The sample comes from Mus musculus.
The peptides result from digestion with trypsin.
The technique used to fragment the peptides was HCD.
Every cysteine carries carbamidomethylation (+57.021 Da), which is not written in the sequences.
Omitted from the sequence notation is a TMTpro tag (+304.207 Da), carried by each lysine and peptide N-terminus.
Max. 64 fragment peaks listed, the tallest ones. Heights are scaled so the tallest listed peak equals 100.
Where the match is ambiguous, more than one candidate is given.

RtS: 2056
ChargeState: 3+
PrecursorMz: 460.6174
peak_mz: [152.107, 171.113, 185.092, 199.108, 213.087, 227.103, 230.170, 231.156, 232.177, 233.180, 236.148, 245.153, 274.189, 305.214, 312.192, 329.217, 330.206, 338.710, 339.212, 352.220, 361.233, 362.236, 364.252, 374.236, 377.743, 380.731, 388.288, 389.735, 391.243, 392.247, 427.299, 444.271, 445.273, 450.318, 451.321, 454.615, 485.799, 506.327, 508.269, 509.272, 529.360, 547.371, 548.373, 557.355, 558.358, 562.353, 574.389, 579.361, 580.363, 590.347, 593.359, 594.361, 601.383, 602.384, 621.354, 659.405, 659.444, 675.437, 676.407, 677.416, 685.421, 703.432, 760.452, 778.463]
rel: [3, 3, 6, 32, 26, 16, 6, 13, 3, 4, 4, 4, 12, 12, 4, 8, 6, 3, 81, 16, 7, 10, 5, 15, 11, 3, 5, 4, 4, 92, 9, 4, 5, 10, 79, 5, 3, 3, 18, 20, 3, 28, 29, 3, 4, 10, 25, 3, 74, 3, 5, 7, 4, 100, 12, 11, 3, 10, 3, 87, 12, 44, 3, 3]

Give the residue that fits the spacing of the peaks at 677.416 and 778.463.
gap=101.047; residue=threonine (T); residue mass=101.048

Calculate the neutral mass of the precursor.
1378.830 Da, i.e. (m/z − 1.00728) × 3.

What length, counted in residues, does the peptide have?
7 amino acid residues.

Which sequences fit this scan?
SPLTPEK, probability 95%

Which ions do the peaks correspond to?
- internal TP-CO, 171.113
- internal TP, 199.108
- internal PE, 227.103
- intact tag, 305.214
- internal PLT, 312.192
- y3-H2O++, 330.206
- y3++, 339.212
- a1+, 364.252
- y4-H2O++, 380.731
- y4++, 389.735
- b1+, 392.247
- y1+, 451.321
- precursor-H2O+++, 454.615
- y6-H2O++, 485.799
- y2-H2O+, 562.353
- a3+, 574.389
- y2+, 580.363
- b3+, 602.384
- y3-H2O+, 659.405
- a4+, 675.437
- y3+, 677.416
- b4-H2O+, 685.421
- b4+, 703.432
- y4-H2O+, 760.452
- y4+, 778.463

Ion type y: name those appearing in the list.
y1, y2, y3 and y4.

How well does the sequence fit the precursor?
The calculated m/z equals 460.6178; accordingly, the error equals -1.0 ppm.

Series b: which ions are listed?
b1, b3 and b4.

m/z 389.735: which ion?
That's y4++ at m/z 389.735, in other words the last 4 residues (TPEK), charge 2+.